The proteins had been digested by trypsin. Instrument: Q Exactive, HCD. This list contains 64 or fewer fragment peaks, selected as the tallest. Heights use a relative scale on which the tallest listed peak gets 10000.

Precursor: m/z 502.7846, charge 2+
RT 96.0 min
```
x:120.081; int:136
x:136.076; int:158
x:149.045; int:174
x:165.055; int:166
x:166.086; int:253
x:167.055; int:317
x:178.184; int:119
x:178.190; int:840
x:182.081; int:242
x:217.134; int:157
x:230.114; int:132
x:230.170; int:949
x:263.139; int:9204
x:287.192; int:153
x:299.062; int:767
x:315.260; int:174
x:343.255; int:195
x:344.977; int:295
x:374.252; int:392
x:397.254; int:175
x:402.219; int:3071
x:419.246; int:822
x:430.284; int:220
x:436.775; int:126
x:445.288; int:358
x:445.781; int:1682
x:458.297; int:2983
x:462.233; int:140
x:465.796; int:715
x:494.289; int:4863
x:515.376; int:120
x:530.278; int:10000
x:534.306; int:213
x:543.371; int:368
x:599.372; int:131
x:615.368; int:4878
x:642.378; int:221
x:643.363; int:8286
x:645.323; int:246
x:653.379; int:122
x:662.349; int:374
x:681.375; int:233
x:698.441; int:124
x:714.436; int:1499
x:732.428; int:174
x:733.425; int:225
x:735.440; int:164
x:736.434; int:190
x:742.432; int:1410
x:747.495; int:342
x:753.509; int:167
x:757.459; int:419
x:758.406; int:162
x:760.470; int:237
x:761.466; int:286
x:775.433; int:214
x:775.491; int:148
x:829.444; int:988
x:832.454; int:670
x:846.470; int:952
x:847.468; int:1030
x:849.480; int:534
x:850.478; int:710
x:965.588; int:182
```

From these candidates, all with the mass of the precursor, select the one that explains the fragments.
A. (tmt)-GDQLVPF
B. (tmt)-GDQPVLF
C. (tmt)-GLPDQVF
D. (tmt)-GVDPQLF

The answer is (tmt)-GDQLVPF, option A.

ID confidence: 0.95
Annotated peaks: y1+ (166.086) | y2+ (263.139) | b1+ (287.192) | b2+ (402.219) | b3+ (530.278) | b4+ (643.363) | b5+ (742.432) | a4+ (615.368) | a5+ (714.436) | immonium F (120.081) | cleaved tag (230.170)